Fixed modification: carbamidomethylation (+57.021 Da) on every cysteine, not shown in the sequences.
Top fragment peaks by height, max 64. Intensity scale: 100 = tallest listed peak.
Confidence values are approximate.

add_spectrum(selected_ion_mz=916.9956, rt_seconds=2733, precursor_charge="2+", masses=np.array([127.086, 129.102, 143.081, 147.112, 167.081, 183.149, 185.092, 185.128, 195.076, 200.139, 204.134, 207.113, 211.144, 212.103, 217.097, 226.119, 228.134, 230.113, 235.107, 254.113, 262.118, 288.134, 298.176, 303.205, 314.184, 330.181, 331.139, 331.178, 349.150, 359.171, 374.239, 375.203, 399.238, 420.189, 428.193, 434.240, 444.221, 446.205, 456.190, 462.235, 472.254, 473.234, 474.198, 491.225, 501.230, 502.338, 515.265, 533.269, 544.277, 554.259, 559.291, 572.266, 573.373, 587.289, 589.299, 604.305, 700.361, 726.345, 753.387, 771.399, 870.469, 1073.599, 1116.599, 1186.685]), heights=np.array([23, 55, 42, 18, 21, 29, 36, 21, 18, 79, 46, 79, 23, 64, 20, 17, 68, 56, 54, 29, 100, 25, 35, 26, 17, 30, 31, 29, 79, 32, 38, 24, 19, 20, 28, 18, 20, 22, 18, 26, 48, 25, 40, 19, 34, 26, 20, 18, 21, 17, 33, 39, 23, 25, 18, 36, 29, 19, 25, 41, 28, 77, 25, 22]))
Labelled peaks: no assignments
Top hit: no peptide assigned

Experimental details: Protease used: trypsin. MS2 fragmentation method: HCD.